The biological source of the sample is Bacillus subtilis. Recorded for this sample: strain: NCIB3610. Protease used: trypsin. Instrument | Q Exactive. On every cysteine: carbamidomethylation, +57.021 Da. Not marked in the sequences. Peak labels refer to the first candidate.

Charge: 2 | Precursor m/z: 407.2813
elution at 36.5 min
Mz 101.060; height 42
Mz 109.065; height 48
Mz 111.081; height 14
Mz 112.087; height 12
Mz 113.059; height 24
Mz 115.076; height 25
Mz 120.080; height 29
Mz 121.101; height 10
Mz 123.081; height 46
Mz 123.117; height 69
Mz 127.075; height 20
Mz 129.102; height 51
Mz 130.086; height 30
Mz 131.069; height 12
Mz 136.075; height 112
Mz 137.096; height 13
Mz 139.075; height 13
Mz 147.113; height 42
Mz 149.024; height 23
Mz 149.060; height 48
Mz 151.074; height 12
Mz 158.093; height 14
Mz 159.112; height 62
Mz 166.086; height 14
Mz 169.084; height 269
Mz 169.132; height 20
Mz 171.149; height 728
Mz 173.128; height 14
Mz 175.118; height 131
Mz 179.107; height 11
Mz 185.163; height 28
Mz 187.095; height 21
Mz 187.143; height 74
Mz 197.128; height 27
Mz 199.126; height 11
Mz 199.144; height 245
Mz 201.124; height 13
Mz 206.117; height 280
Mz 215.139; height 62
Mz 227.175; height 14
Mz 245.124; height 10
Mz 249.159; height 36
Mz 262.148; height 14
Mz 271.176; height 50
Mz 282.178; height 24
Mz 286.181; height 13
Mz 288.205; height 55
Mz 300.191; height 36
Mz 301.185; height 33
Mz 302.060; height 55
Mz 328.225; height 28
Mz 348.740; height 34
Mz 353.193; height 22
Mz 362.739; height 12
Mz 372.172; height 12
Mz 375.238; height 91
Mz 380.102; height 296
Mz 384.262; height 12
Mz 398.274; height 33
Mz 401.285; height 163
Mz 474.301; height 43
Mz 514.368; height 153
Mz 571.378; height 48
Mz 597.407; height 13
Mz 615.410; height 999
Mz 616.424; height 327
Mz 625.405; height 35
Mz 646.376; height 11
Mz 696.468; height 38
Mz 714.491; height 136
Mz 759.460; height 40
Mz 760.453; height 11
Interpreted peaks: 175.12 is y1+, 288.21 is y2+, 401.29 is y3+, 514.37 is y4+, 615.41 is y5+, 714.49 is y6+, 199.14 is b2+, 300.19 is b3+, 158.09 is y1-NH3+, 271.18 is y2-NH3+, 384.26 is y3-NH3+, 597.41 is y5-H2O+, 696.47 is y6-H2O+, 348.74 is y6-H2O++, 282.18 is b3-H2O+, 171.15 is a2+, 398.27 is precursor-H2O++, 173.13 is internal-VT-CO, 187.14 is internal-TL-CO, 197.13 is internal-TL-H2O, 201.12 is internal-VT, 215.14 is internal-TL, 227.18 is internal-LI, 112.09 is imm(R-NH3)
Peptide call: VVTLILR
Confidence: 99%
Modified residues: none; Monoisotopic mass: 812.5484 Da; Precursor mass error: -0.4 ppm; Bond coverage: 6 of 6; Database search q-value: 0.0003; Taxon: Bacillus subtilis; Measured neutral mass: 812.548 Da; Order not fixed by the main ion series: none